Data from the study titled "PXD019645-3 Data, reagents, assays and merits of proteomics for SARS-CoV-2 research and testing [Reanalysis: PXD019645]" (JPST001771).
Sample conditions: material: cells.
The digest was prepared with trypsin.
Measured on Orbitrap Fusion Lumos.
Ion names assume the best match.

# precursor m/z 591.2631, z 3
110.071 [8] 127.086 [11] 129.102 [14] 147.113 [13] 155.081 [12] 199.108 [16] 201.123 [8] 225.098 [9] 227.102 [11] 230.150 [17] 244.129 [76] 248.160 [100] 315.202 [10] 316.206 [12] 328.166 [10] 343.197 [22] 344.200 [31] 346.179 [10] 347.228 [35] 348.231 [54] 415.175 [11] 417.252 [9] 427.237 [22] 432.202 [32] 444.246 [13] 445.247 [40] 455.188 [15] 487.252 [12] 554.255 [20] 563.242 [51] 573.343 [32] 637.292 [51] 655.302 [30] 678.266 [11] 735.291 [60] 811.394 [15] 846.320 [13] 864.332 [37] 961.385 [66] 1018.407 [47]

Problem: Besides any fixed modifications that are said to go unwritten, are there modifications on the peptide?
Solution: Yes, record carbamidomethylation on C15.

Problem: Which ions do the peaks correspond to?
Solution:
432.202	y3
563.242	y4
678.266	y5
735.291	y6
864.332	y7
961.385	y8
1018.407	y9
225.098	b2
455.188	b4
554.255	b5
655.302	b6
811.394	b8
415.175	y3-NH3
846.320	y7-H2O
637.292	b6-H2O
127.086	int. GP-CO
155.081	int. GP
199.108	int. PE-CO
201.123	int. VT
227.102	int. PE
110.071	H immonium

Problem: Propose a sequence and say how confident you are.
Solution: HSTEVTVGPEGDMPC[Carbamidomethyl]R, 0.99